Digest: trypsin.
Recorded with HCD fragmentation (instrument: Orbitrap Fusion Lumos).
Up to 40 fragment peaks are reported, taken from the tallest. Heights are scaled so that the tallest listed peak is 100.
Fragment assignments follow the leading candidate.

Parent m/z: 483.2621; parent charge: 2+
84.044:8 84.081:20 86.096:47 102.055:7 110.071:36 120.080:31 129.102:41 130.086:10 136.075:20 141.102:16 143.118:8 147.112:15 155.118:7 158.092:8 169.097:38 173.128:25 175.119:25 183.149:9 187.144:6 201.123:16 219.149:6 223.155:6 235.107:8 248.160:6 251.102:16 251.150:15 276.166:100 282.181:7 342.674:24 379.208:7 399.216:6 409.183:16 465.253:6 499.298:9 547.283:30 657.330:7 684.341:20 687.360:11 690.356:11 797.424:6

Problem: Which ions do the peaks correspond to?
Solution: 175.119 -> y1; 276.166 -> y2; 547.283 -> y5; 684.341 -> y6; 342.674 -> y6 2+; 797.424 -> y7; 399.216 -> y7 2+; 169.097 -> b2; 282.181 -> b3; 690.356 -> b7; 158.092 -> y1-NH3; 141.102 -> a2; 223.155 -> int LH-CO; 251.150 -> int LH; 379.208 -> int ALHG; 409.183 -> int HGVD; 86.096 -> immonium L/I; 110.071 -> immonium H

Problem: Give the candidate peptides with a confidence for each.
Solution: PALHGVDTR 0.98

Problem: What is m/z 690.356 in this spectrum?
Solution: m/z 690.356 represents b7, namely the first 7 residues (PALHGVD), charge 1+.

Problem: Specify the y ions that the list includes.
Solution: y1, y2, y5, y6 and y7.

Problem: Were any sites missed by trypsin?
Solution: Count: 0.